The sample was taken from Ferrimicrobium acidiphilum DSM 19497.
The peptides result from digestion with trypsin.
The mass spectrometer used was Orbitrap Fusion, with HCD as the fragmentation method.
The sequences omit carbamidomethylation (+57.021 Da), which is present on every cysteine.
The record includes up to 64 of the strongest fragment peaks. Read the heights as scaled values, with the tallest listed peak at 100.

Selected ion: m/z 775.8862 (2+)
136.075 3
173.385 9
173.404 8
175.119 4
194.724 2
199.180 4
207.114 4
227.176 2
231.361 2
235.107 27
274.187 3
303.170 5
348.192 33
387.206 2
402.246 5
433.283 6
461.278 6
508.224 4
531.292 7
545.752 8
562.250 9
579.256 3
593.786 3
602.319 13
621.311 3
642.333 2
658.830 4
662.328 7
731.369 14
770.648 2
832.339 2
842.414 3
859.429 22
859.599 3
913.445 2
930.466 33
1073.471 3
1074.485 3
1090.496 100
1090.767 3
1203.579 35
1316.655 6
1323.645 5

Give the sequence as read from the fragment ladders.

With a charge of 2+, the precursor at m/z 775.8862 amounts to 1549.758 Da as a neutral molecule.

The y series is read from the C-terminus and starts from water plus a proton (19.018):
y1 175.119: +156.101 = R
y2 274.187: +99.068 = V
y3 402.246: +128.059 = Q
y4 531.292: +129.046 = E
y5 602.319: +71.027 = A
y6 731.369: +129.050 = E
y7 859.429: +128.060 = Q
y8 930.466: +71.037 = A
y9 1090.496: +160.030 = C(+57.02)
y10 1203.579: +113.083 = L/I
y11 1316.655: +113.076 = L/I
Beyond the last y ion, up to the whole peptide (MH+): 234.11 = a mass that would fit A + Y, or F + S, or H + P

Here is the b series, read from the N-terminus and starting from a proton (1.007):
b2 235.107: +234.100 = a mass that would fit A + Y, or F + S, or H + P
b3 348.192: +113.085 = L/I
b4 461.278: +113.086 = L/I
b5 621.311: +160.033 = C(+57.02)

These steps get as far as <234.100>LLCAQEAEQVR, leaving the gaps open. L = Leu or Ile.

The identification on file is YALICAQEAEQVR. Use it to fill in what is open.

YA accounts for the 234.100 gap (calc. 234.100).
Total: 1549.756 Da calculated, 1549.758 Da from the precursor.

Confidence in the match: 99%
Peaks accounted for: 175.119 (y1) | 274.187 (y2) | 402.246 (y3) | 531.292 (y4) | 602.319 (y5) | 731.369 (y6) | 859.429 (y7) | 930.466 (y8) | 1090.496 (y9) | 545.752 (y9++) | 1203.579 (y10) | 1316.655 (y11) | 658.830 (y11++) | 235.107 (b2) | 348.192 (b3) | 461.278 (b4) | 621.311 (b5) | 913.445 (y8-NH3) | 1073.471 (y9-NH3) | 593.786 (y10-NH3++) | 207.114 (a2) | 433.283 (a4) | 199.180 (int LI-CO) | 227.176 (int LI) | 387.206 (int LIC) | 136.075 (immonium Y)